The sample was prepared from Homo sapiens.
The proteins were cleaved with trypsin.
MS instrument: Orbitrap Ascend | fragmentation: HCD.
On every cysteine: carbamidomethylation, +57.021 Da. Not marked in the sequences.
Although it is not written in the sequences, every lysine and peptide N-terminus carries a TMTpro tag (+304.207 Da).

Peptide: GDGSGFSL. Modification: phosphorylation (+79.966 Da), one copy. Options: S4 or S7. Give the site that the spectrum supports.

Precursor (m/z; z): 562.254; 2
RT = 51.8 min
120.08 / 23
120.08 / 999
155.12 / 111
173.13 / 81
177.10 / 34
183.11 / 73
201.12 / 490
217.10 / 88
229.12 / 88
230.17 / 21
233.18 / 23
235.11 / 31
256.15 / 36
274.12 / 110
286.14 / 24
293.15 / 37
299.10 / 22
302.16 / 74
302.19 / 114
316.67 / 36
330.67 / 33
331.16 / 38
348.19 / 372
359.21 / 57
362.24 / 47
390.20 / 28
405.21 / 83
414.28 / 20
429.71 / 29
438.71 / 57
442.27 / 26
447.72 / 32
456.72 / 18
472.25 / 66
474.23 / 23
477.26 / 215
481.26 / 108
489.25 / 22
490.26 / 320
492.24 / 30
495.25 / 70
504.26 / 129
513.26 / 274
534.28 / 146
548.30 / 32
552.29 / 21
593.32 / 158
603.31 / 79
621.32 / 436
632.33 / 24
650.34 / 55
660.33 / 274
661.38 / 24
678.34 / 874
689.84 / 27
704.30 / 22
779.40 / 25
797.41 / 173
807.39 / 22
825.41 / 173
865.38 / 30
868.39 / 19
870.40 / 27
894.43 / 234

The site is S7, and the peptide is written GDGSGFS(ph)L. S7 accounts for b4 at 621.32, b5 at 678.34 and b6 at 825.41, which S4 cannot do.

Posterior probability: 99%
Matched peaks:
299.10  y2
362.24  b1
477.26  b2
534.28  b3
621.32  b4
678.34  b5
825.41  b6
201.12  y2-98
348.19  y3-98
405.21  y4-98
492.24  y5-98
603.31  b4-18
660.33  b5-18
807.39  b6-18
894.43  b7-98
593.32  a4
650.34  a5
797.41  a6
513.26  precursor-98^2
120.08  Imm-F